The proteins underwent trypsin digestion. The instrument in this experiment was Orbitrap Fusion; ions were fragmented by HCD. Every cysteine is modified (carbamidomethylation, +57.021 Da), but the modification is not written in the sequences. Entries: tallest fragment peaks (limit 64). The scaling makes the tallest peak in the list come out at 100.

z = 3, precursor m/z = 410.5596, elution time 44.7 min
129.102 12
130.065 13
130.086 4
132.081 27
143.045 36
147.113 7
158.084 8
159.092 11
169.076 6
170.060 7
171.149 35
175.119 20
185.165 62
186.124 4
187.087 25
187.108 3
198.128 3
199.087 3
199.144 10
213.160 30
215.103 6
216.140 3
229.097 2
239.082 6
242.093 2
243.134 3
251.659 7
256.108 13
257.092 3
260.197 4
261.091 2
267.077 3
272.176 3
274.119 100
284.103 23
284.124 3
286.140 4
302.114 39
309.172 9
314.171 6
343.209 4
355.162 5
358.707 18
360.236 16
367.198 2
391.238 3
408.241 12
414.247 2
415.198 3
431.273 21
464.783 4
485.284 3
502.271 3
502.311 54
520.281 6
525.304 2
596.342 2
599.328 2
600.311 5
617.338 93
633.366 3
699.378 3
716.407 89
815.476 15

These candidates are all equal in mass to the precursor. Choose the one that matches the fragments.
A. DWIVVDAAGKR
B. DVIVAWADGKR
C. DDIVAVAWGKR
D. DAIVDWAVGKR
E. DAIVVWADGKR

The peptide is DWIVVDAAGKR (A). The matched b and y ions number 15 for A, 3 for B, 4 for C, 4 for D and 2 for E.

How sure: 99%
Peak annotations: {"274.12": "a2", "617.34": "y6", "716.41": "y7", "185.17": "internal-IV-28", "502.31": "y5", "302.11": "b2", "171.15": "internal-VV-28", "213.16": "internal-IV", "284.10": "b2-18", "431.27": "y4", "175.12": "y1", "358.71": "y7^2", "360.24": "y3", "815.48": "y8", "408.24": "y8^2", "159.09": "immonium W", "199.14": "internal-VV", "309.17": "y6^2", "251.66": "y5^2", "215.10": "internal-VD", "314.17": "internal-VVD", "600.31": "y6-17", "186.12": "internal-GK", "286.14": "internal-VDA", "464.78": "y9^2", "343.21": "y3-17", "415.20": "b3", "187.11": "internal-VD-28", "485.28": "y5-17", "216.14": "y4^2", "699.38": "y7-17", "599.33": "y6-18", "414.25": "y4-17"}